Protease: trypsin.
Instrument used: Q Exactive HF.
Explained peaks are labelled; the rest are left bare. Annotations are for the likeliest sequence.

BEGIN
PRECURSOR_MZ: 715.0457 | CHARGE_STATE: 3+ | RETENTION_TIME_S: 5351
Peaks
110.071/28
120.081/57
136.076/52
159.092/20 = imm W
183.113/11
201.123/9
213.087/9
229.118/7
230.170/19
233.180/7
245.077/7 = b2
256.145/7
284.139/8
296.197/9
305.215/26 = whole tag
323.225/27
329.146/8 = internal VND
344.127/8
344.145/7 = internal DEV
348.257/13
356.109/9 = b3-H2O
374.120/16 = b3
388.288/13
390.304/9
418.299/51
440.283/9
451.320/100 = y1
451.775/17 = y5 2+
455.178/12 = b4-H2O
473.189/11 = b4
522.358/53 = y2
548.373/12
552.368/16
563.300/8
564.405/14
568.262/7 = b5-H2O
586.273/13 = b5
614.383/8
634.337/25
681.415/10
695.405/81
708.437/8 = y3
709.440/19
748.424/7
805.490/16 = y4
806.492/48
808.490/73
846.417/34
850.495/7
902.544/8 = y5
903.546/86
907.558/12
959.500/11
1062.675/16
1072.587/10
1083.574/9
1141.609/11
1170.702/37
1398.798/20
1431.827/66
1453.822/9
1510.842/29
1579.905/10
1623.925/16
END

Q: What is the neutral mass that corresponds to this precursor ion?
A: 2142.115 Da, obtained as 3 × (m/z − 1.00728).

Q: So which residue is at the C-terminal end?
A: Lysine, symbol K.

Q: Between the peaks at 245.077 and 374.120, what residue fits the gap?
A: gap=129.043; residue=glutamate (E); residue mass=129.043

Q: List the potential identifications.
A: EDEVLVNDVDLPPWAK(+304.21)
ID confidence: 99%
Alternatives: none

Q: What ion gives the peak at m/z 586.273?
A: m/z 586.273 is identified as b5, representing the first 5 residues (EDEVL), charge 1+.

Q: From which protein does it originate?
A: Neurobeachin (Nbea, A0A8I6AP41), residues 2446 to 2461.